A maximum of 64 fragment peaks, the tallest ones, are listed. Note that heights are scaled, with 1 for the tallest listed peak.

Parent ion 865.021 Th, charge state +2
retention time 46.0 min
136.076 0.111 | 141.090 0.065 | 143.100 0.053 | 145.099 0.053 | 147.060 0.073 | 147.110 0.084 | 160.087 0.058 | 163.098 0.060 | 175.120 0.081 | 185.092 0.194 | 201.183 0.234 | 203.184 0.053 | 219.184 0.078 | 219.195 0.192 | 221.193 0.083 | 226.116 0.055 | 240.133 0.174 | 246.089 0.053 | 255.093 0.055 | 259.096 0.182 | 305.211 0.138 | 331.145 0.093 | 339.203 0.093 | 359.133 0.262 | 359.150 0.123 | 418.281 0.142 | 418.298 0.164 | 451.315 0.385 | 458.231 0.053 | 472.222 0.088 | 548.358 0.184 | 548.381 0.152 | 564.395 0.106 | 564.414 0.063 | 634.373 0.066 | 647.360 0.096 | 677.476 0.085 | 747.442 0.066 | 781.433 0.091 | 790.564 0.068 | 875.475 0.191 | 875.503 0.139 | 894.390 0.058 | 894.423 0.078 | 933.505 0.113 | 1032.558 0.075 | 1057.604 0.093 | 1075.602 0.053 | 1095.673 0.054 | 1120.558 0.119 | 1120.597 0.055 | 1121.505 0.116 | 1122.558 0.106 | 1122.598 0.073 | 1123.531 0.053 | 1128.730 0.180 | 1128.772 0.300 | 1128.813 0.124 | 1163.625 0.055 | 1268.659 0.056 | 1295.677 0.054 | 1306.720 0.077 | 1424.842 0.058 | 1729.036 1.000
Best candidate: (+304.21)-ISEFISSLPK(+304.21)
Assignment confidence: good
Molecular formula: C66[13C]14H133N17[15N]2O22
Theoretical neutral mass: 1728.0283 Da
Protein: AB hydrolase-1 domain-containing protein (Ahy_B06g081044, A0A444YJU9)
Residues: 411-420
Measured neutral mass: 1728.027 Da
Order not fixed by the main ion series: S2-E3, I5-L8
Peak assignments: 305.21 (tag ion); 418.30 (b(1)+); 451.32 (y(1)+); 548.38 (y(2)+); 634.37 (b(3)+); 647.36 (y(9)-H2O++); 781.43 (b(4)+); 1095.67 (y(7)+); 1729.04 (precursor+)

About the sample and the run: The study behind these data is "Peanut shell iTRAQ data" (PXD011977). Species of origin: Arachis hypogaea. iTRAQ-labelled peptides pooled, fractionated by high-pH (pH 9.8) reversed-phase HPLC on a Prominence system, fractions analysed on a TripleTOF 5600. Sample conditions: run type: fraction series; material: shell; extract: high-pH reversed-phase peptide fraction; itraq channels: mixed treatment conditions. Protein digestion was performed with trypsin. The peptides were measured on TripleTOF 5600.